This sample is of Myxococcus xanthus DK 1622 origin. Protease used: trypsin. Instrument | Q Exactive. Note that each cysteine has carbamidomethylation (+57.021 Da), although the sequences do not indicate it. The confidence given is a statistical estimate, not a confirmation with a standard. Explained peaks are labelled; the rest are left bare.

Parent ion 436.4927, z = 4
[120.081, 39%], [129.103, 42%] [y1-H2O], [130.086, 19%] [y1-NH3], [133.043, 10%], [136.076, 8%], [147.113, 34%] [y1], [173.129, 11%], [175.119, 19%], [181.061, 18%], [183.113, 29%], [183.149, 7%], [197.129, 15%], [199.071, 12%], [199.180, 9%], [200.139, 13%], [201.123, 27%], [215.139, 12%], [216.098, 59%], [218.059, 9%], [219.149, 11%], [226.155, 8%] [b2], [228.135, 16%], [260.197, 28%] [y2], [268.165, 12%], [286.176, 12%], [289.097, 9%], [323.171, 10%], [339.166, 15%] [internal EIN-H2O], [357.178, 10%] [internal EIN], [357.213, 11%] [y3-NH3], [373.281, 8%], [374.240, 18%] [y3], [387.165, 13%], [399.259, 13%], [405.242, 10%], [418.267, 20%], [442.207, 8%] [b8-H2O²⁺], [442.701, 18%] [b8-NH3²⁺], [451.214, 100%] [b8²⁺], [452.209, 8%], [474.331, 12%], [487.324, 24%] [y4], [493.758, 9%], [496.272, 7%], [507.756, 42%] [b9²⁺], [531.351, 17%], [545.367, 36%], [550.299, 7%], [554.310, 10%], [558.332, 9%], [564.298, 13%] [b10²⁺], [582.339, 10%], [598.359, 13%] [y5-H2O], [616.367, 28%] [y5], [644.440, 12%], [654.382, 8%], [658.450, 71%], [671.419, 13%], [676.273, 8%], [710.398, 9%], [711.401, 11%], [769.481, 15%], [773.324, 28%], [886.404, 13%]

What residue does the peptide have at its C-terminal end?
Lysine, written K.

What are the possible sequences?
- KPGMSREDLLEINLK (confident, 99%)

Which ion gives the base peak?
mz=451.214; ion=b8²⁺; description=the first 8 residues (KPGMSRED), charge 2+